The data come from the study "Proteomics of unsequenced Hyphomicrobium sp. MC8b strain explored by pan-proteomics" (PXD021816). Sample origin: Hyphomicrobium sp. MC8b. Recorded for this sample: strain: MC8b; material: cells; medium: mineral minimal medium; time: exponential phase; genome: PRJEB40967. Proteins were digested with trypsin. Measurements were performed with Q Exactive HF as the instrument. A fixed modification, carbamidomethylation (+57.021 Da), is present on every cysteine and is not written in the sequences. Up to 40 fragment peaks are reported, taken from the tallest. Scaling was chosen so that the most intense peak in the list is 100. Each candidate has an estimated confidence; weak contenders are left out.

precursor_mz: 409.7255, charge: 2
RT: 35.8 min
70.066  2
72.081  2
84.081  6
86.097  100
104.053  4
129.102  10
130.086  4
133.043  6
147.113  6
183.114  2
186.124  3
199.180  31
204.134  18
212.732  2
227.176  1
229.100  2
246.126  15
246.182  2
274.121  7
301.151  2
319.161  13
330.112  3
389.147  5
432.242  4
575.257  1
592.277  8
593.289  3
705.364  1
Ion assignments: {"84.08": "immonium K-NH3", "86.10": "immonium L/I", "129.10": "y1-H2O", "130.09": "y1-NH3", "133.04": "immonium C(cam)", "147.11": "y1", "186.12": "y2-H2O", "199.18": "a2", "204.13": "y2", "227.18": "b2", "246.13": "internal IC-CO", "274.12": "internal IC", "301.15": "y3-H2O", "319.16": "y3", "389.15": "internal CLD", "432.24": "y4", "575.26": "y5-NH3", "592.28": "y5", "705.36": "y6"}
Likeliest peptide: LICLDGK [0.99]
Modifications: only the fixed ones
Elemental formula: C35H63N9O11S
Backbone bonds with an ion: 6 of 6
Observed mass: 817.436 Da
Residues the ladder does not order: none